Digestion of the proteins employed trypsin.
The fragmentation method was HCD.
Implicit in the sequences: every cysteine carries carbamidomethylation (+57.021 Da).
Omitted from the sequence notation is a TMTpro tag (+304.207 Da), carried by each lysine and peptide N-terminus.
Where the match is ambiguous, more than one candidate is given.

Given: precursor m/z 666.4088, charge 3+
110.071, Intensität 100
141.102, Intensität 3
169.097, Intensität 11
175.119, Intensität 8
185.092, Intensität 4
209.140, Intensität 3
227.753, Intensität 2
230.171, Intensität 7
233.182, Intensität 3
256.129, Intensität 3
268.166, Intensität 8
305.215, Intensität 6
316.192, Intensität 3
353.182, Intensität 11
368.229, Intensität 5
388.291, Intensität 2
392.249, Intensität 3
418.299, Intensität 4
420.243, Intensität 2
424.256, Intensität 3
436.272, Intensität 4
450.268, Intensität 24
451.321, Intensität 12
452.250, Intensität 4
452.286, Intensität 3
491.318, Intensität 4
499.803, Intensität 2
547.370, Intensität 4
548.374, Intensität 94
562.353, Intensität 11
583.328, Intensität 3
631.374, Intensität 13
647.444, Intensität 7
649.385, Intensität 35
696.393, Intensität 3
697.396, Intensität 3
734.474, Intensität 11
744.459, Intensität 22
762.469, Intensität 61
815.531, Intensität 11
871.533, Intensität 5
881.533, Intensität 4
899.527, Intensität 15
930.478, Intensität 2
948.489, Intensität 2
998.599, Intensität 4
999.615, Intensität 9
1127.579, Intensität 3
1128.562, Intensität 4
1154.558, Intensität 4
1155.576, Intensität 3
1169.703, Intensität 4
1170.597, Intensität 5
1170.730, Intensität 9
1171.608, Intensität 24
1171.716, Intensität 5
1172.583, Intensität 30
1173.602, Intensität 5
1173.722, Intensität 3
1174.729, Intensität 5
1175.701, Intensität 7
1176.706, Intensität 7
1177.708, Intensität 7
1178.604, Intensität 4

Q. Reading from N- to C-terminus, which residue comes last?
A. Lysine (K)

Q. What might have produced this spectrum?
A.
  SVASIHVPSPAVPK	99%

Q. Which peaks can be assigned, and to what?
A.
451.32 → y1
548.37 → y2
647.44 → y3
815.53 → y5
999.62 → y7
392.25 → b1
491.32 → b2
562.35 → b3
649.39 → b4
762.47 → b5
899.53 → b6
450.27 → b6++
998.60 → b7
499.80 → b7++
631.37 → b4-H2O
744.46 → b5-H2O
734.47 → a5
871.53 → a6
141.10 → int(PA-CO)
169.10 → int(PA)
185.09 → int(PS)
256.13 → int(SPA)
268.17 → int(PAV)
353.18 → int(PSPA)
452.25 → int(PSPAV)
110.07 → immonium H
305.22 → tag ion

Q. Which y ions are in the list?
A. y1, y2, y3, y5 and y7.

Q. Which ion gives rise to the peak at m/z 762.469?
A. mz=762.469; ion=b5; description=the first 5 residues (SVASI), charge 1+